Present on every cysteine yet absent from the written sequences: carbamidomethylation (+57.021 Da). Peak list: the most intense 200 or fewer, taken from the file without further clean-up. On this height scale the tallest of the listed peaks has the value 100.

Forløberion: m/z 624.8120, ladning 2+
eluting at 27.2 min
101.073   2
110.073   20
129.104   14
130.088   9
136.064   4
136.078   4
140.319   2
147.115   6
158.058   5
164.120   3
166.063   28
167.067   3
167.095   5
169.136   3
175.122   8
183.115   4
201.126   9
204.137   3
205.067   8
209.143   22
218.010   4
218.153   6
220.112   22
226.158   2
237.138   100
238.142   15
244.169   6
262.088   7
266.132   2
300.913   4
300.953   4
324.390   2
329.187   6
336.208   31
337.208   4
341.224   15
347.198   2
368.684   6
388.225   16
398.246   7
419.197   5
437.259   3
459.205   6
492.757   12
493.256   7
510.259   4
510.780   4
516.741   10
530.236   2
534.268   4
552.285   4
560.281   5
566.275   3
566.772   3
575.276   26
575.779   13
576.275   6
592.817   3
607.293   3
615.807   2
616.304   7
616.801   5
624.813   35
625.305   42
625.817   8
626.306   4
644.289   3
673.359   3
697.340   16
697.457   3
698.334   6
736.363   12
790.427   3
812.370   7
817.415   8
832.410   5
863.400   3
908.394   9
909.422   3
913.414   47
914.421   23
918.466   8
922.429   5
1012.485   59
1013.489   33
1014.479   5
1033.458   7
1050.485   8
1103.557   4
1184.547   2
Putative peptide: VHVTDYSNASR, probability 0.99
Calculated mass: 1247.5895 Da
Precursor error: +16.0 ppm
Matched intensity: 55%
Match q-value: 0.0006
Order taken from the database: S7-S10
Assigned peaks: 110.073 imm(H) | 136.078 imm(Y) | 175.122 y(1) | 183.115 int(VT-H2O) | 201.126 int(VT) | 209.143 a(2) | 237.138 b(2) | 238.142 b(2) isotope | 336.208 b(3) | 337.208 b(3) isotope | 437.259 b(4) | 534.268 y(5) | 552.285 b(5) | 566.275 y(10)-H2O 2+ | 566.772 y(10)-H2O 2+ isotope | 575.276 y(10) 2+ | 575.779 y(10) 2+ isotope | 576.275 y(10) 2+ 2nd isotope | 615.807 parent-H2O 2+ | 616.304 parent-NH3 2+ | 616.801 parent-NH3 2+ isotope | 624.813 parent 2+ | 697.340 y(6) | 812.370 y(7) | 913.414 y(8) | 914.421 y(8) isotope | 1012.485 y(9) | 1013.489 y(9) isotope

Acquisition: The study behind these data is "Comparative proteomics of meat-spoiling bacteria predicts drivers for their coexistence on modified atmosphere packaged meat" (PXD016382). Conditions of this sample: material: bacterial cells; medium: meat simulation medium; time: exponential growth phase. The peptides come from proteins digested with trypsin. Fragmentation: HCD; instrument: Q Exactive HF-X.